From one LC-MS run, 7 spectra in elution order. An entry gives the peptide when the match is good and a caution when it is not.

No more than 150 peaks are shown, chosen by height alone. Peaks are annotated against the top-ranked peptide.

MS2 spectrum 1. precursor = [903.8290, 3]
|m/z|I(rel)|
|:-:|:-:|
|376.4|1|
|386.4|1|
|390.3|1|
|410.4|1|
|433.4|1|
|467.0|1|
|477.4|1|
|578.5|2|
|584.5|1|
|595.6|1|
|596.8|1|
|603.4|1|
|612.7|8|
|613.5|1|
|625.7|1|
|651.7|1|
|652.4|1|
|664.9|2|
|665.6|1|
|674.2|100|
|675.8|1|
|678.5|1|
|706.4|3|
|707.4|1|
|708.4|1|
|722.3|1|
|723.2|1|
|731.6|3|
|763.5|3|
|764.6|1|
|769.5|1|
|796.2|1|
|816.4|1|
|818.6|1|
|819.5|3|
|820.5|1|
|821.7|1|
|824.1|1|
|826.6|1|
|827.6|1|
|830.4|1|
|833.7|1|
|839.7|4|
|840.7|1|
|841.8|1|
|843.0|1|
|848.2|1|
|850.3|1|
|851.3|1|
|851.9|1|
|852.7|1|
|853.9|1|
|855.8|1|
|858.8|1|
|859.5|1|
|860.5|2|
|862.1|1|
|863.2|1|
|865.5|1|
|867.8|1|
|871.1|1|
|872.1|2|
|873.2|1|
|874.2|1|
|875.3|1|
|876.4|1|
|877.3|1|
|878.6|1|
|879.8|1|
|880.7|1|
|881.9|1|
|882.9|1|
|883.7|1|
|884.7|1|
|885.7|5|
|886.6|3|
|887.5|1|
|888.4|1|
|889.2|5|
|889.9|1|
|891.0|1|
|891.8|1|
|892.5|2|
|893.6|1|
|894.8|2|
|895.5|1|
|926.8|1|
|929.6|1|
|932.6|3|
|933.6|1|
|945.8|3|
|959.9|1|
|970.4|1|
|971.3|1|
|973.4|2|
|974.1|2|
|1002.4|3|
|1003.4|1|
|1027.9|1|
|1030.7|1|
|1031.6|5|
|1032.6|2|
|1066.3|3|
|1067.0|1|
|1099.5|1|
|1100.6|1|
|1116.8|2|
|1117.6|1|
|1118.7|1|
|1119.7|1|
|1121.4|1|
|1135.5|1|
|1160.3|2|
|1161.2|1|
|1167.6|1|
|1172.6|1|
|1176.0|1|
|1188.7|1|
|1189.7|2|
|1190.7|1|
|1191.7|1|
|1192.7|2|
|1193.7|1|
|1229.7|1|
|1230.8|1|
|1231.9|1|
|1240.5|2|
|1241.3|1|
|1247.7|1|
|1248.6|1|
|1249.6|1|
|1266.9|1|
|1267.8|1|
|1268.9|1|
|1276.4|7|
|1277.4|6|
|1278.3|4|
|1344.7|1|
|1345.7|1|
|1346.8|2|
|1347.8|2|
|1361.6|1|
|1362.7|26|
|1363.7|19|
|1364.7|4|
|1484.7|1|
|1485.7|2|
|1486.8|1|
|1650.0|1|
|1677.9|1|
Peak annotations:
y6: 763.5
y9^2+ +PK[TMT6plex]E: 674.2
y10^2+ +D: 731.6
y12^2+ +SE: 839.7
y13^2+ +V: 889.2
y14^2+ +L: 945.8
y18^2+: 1160.3
b5: 819.5
b6 +L: 932.6
b7 +V: 1031.6
b10 +SED: 1362.7
y6 isotope: 764.6
b5 isotope: 820.5
b6 isotope: 933.6
b7 isotope: 1032.6
b10 isotope: 1363.7
Plausible peptides:
1. [TMT6plex]-C[Carbamidomethyl]STQLLVSEDPK[TMT6plex]EGGATTK[TMT6plex] at M+1	99%
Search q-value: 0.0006
Organism: Homo sapiens

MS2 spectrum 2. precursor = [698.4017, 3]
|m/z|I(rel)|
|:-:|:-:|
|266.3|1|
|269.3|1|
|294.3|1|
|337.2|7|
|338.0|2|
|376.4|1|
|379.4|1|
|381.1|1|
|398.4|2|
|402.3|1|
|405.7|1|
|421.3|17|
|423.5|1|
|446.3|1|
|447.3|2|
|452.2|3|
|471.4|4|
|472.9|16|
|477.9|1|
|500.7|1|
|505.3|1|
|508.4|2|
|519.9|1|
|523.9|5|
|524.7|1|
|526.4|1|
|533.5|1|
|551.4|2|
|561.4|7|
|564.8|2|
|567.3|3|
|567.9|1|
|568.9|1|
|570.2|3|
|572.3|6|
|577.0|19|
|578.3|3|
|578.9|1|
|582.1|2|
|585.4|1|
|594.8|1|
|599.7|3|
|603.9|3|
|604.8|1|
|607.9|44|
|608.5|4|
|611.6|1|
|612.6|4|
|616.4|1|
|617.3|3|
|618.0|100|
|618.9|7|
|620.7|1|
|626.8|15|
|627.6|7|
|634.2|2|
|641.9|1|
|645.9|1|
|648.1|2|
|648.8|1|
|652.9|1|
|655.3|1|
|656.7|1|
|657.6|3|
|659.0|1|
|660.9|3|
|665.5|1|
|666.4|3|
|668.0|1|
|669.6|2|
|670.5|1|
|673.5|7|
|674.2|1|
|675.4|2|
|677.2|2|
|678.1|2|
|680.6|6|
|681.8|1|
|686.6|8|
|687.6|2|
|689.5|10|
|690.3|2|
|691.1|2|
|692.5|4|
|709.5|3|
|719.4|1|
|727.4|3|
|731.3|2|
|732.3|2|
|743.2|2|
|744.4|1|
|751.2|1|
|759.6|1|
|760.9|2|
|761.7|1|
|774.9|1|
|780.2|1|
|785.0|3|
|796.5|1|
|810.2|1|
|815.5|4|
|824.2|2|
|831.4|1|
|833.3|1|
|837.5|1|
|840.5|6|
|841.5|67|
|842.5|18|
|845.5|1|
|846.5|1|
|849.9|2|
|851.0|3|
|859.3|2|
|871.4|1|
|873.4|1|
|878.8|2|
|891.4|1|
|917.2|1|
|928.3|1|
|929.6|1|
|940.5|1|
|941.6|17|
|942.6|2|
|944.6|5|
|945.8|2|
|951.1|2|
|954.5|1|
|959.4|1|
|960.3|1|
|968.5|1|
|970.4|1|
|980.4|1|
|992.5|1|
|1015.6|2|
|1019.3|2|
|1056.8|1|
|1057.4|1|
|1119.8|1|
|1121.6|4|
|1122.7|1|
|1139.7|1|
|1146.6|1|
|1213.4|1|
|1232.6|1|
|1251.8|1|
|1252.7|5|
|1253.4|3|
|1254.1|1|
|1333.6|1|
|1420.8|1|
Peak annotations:
y4: 577.0
y9^2+: 603.9
y16^2+: 840.5
b3 +[TMT6plex]-ALG: 471.4
y5-17: 617.3
Plausible peptides:
1. [TMT6plex]-ALGGAGSGSK[TMT6plex]GSAGGGSK[TMT6plex]	30%
2. none of these	70%

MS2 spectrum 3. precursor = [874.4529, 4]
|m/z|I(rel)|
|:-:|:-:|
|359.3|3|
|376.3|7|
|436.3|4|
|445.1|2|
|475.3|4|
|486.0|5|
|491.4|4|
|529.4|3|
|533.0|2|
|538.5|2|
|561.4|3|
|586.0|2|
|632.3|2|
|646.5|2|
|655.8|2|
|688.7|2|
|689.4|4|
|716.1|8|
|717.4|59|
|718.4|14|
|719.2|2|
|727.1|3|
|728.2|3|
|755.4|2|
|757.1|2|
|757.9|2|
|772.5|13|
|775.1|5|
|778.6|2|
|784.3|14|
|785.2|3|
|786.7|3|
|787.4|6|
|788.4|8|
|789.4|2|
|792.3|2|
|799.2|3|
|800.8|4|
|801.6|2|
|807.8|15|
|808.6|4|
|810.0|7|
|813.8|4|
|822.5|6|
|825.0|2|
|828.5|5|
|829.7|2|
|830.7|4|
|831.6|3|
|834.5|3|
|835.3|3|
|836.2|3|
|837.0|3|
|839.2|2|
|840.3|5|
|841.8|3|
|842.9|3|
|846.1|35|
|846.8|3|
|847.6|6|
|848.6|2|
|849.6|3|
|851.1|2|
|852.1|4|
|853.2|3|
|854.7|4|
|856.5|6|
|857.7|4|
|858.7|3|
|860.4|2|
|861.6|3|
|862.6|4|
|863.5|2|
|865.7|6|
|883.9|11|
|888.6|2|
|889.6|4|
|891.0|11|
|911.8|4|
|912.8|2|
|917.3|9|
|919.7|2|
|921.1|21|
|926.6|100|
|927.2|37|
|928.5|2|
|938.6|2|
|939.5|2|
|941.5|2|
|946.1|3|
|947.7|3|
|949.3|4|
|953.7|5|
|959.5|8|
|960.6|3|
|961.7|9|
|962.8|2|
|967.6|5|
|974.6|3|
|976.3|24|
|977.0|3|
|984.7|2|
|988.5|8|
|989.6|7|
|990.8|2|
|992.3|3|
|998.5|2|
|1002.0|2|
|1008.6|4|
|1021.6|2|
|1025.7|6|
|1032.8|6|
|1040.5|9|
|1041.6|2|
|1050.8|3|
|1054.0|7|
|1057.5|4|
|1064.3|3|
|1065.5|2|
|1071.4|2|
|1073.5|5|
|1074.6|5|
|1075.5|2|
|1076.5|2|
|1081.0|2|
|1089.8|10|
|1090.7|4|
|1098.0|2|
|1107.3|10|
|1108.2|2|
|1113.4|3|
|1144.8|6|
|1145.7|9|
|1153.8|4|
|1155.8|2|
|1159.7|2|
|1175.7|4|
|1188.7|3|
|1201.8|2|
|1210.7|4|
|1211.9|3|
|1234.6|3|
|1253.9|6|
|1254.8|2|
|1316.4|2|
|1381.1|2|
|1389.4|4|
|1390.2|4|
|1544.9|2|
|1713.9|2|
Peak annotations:
y1 +K[TMT6plex]: 376.3
y2 +D: 491.4
y4 +PE: 717.4
y6 +LE: 959.5
y7 +N: 1073.5
y14^2+: 891.0
y16^2+ +GI: 976.3
y18^2+ +NL: 1089.8
b4: 689.4
b5 +V: 788.4
b7 +TV: 988.5
b9 +SL: 1188.7
b11^2+ +QN: 716.1
b12^2+ +L: 772.5
b14 +GI: 1713.9
b16^2+ +HA: 961.7
b19^2+ +GAY: 1107.3
b20^3+ +H: 784.3
b22^3+ +AN: 846.1
b27^3+: 1040.5
y5-18: 828.5
b15-18^2+ or b15-17^2+: 917.3
y4 isotope: 718.4
b5 isotope: 789.4
y7 isotope: 1074.6
Plausible peptides:
1. [TMT6plex]-DSEQVTVSLQNLGIHAGAYHANLEPEDK[TMT6plex] at M+1	85%
2. none of these	15%
Organism: Homo sapiens

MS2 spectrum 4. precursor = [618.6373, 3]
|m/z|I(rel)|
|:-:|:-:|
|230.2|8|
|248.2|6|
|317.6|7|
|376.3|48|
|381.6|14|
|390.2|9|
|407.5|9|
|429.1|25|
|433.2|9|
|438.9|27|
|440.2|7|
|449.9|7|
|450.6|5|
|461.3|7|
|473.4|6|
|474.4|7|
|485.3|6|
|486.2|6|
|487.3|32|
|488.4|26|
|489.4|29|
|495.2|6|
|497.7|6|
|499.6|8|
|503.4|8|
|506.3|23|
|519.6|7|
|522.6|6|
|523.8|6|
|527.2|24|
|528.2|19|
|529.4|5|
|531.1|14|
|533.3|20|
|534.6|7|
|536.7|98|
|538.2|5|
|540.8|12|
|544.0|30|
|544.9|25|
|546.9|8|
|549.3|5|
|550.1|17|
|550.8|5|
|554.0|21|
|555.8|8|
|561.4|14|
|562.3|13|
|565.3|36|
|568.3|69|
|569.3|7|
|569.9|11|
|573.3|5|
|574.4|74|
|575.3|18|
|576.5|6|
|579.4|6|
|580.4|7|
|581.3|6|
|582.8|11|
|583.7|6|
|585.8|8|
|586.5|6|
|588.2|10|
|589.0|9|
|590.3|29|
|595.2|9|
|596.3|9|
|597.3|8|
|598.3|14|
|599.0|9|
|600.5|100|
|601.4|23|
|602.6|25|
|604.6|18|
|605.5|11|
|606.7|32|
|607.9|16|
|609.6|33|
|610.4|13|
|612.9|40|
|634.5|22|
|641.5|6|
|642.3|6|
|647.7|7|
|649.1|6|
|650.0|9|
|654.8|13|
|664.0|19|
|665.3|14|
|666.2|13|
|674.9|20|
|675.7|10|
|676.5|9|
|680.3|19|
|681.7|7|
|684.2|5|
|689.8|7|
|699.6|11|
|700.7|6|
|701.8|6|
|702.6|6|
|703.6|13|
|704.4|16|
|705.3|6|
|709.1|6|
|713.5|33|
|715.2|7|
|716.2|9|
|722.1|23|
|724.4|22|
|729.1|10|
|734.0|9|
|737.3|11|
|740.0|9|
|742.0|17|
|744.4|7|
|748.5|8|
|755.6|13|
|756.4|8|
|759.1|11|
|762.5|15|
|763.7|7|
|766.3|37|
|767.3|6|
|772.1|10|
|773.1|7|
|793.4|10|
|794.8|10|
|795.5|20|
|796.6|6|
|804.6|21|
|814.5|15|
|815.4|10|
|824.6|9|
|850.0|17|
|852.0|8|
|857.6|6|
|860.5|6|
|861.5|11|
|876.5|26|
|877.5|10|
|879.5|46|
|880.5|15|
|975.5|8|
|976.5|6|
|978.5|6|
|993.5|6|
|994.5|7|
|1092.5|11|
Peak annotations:
y3 +C[Carbamidomethyl]LD[Cation:Na]: 429.1
y5 +HV: 665.3
y6 +T: 766.3
y7 +L: 879.5
y7^2+: 440.2
y8 +V: 978.5
y9 +N: 1092.5
y9^2+: 546.9
y13^2+: 755.6
b3 +[TMT6plex]-DAA: 487.3
b6 +FQN: 876.5
b7 +V: 975.5
b10^2+ +LTH: 664.0
b11^2+ +V: 713.5
b12^2+ +C[Carbamidomethyl]: 793.4
b13^2+ +L: 850.0
b5-18: 744.4
prec-18^3+: 612.9
y6 isotope: 767.3
b6 isotope: 877.5
y7 isotope: 880.5
b7 isotope: 976.5
Plausible peptides:
1. [TMT6plex]-DAAFQNVLTHVC[Carbamidomethyl]LD and a sodium ion in place of a proton (+21.982 Da), position not fixed by the fragments	90%
Organism: Homo sapiens

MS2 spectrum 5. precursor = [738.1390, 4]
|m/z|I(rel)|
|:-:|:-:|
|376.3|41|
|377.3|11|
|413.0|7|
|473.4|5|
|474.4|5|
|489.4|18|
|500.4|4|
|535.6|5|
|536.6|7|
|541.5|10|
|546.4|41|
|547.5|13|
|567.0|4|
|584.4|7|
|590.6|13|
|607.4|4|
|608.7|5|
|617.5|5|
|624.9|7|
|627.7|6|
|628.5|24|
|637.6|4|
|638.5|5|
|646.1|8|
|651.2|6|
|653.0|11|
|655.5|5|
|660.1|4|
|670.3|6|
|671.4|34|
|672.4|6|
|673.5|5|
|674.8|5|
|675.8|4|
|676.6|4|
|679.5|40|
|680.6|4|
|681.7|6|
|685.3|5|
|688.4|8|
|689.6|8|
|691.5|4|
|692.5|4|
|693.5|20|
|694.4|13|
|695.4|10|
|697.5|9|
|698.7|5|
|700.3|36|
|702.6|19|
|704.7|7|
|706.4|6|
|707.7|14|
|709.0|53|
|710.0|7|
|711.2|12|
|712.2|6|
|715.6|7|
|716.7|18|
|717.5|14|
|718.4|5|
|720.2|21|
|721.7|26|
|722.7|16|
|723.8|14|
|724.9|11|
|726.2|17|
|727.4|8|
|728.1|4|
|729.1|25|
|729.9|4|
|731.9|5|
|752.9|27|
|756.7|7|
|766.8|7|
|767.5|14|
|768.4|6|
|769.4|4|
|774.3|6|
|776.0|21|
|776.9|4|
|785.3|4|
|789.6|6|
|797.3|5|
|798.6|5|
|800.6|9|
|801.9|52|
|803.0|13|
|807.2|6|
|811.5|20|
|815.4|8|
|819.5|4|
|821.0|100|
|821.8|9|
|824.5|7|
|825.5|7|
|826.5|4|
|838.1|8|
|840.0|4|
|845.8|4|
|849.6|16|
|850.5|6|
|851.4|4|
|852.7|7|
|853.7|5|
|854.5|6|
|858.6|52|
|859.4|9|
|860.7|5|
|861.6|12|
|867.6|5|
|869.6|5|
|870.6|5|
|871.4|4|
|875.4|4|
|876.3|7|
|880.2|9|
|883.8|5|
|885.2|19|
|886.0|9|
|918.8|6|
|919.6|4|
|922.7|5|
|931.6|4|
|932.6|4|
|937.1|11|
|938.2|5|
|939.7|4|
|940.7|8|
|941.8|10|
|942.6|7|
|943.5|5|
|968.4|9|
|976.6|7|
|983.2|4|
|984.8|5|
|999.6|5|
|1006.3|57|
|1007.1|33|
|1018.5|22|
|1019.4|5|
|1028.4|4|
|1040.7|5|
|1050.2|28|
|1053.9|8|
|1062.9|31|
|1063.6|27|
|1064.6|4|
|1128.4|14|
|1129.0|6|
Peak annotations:
y1 +K[TMT6plex]: 376.3
y2 +L: 489.4
y3 +G: 546.4
y4 +M[Oxidation]: 693.5
y5 +M: 824.5
y8^2+ +LEI: 590.6
b9^2+: 653.0
b13^2+: 849.6
b14^2+ +A: 885.2
b15^2+ +L: 941.8
b16^2+ +E: 1006.3
b17^2+ +I: 1062.9
b18^2+ +M: 1128.4
y1 isotope: 377.3
y3 isotope: 547.5
Plausible peptides:
1. [TMT6plex]-EIEMASEERPPAQALEIMM[Oxidation]GLK[TMT6plex] at M+2	95%
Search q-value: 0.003
Organism: Homo sapiens

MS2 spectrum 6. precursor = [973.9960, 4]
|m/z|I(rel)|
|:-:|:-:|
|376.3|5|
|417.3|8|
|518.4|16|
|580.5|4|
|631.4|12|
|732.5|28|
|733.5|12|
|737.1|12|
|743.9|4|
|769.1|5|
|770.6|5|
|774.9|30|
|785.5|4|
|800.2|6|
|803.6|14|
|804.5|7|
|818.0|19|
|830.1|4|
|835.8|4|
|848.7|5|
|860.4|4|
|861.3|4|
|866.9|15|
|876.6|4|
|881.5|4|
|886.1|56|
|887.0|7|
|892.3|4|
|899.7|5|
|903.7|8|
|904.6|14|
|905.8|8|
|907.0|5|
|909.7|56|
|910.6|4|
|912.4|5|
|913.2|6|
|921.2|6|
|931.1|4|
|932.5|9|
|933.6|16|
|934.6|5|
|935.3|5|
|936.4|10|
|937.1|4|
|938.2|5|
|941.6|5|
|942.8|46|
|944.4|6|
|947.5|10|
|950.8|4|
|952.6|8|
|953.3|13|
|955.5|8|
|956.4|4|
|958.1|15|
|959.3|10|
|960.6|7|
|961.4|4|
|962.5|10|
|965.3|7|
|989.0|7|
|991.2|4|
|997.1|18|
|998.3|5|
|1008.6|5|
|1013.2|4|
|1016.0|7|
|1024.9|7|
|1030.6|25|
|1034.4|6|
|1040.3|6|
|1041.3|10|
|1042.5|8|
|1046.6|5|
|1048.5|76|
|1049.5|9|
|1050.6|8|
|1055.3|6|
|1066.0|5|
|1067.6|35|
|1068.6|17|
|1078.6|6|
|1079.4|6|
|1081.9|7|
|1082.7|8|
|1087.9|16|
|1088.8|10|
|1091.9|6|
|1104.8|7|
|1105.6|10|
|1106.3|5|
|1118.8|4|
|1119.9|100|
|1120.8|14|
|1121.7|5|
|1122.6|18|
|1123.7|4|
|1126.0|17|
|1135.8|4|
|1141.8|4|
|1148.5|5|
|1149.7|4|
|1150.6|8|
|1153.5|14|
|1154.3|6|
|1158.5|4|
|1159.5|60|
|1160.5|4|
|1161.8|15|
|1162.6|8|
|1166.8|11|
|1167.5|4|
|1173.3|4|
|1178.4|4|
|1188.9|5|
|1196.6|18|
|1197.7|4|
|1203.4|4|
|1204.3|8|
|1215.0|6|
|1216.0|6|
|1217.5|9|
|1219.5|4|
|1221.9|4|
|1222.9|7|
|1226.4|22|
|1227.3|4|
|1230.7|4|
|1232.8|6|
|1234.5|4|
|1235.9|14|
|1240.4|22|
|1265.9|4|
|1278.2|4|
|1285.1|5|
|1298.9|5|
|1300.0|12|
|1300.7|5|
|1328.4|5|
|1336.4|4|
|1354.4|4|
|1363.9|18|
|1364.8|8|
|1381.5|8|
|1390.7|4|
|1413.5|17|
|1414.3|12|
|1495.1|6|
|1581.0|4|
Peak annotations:
y3 +EIR: 417.3
y4 +T: 518.4
y5 +I: 631.4
y6 +T: 732.5
y7 +A: 803.6
y8 +T: 904.6
y9 +Y: 1067.6
y10 +V: 1166.8
b13^2+: 1041.3
b15^2+ +QL: 1161.8
b16^2+ +E: 1226.4
b17^2+ +F: 1300.0
b19^2+ +GA: 1363.9
b20^2+ +V: 1413.5
y7 isotope: 804.5
y8 isotope: 905.8
y9 isotope: 1068.6
Plausible peptides:
1. [TMT6plex]-DFITEIC[Carbamidomethyl]K[TMT6plex]DDQEQQLEFGAVYTATITEIR at M+1	30%
2. [TMT6plex]-DFITEIC[Carbamidomethyl]K[TMT6plex]DDQEQ[Deamidated]QLEFGAVYTATITEIR	25%
3. [TMT6plex]-DFITEIC[Carbamidomethyl]K[TMT6plex]DDQEQQ[Deamidated]LEFGAVYTATITEIR	20%
4. [TMT6plex]-DFITEIC[Carbamidomethyl]K[TMT6plex]DDQ[Deamidated]EQQLEFGAVYTATITEIR	15%
5. none of these	10%
Organism: Homo sapiens

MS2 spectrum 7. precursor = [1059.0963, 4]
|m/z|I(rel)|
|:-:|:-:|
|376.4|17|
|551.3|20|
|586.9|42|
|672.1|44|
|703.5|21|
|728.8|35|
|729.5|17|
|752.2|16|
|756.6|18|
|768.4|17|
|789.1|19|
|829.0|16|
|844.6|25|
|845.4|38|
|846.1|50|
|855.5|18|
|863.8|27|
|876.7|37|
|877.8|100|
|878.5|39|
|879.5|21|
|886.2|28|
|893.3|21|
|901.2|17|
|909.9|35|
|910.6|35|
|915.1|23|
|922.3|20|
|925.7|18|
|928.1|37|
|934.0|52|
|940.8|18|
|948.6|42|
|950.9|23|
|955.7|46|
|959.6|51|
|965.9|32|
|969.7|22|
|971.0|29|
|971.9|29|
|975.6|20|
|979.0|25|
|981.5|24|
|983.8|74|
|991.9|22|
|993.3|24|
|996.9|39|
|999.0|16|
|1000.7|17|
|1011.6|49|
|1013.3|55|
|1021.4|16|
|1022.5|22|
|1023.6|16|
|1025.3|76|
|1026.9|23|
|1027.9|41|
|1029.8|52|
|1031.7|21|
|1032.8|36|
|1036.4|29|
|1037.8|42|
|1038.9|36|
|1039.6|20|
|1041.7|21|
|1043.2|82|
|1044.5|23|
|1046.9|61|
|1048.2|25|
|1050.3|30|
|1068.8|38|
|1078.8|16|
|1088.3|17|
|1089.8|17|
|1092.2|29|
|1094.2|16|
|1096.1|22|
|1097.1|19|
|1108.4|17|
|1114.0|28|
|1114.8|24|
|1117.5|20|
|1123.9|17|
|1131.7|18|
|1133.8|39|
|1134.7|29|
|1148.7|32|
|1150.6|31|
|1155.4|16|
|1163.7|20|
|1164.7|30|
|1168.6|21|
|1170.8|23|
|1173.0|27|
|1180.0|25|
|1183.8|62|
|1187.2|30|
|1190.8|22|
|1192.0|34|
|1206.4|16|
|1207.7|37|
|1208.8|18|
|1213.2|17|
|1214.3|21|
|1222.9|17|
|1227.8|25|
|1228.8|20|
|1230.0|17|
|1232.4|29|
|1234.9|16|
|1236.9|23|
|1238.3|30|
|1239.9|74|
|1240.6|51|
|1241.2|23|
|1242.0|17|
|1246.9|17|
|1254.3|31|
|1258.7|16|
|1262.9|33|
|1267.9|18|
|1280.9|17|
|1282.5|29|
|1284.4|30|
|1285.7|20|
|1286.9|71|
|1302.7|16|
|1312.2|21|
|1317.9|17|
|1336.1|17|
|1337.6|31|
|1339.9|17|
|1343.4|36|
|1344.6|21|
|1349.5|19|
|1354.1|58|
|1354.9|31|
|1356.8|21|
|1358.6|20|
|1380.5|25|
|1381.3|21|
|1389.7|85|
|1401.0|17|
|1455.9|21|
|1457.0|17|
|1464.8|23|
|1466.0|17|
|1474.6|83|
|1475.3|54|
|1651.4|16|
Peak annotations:
y1 +K[TMT6plex]: 376.4
y17^2+: 1183.8
y18^2+ +I: 1240.6
y20^2+ +NL: 1354.1
y21^2+ +A: 1389.7
y23^2+ +GI: 1474.6
b11: 1285.7
b13 +GI: 1455.9
b17^2+: 934.0
b18^2+ +V: 983.8
b22^2+: 1207.7
b6 or y3-17: 844.6
b13 isotope: 1457.0
Plausible peptides:
1. [TMT6plex]-ILFLGAGEAALGIANLIVMSMVENGLSEQEAQK[TMT6plex]K[TMT6plex] at M+1	80%
2. [TMT6plex]-ILFLGAGEAALGIANLIVMSMVEN[Deamidated]GLSEQEAQK[TMT6plex]K[TMT6plex]	5%
A deamidated peptide is hard to tell from a heavier isotope of the unmodified one.
Organism: Homo sapiens

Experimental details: This sample is of Homo sapiens origin. Enzyme used for proteolysis: trypsin. Measured on Orbitrap Fusion Lumos (CID). Fragment m/z values are accurate only to about 0.5.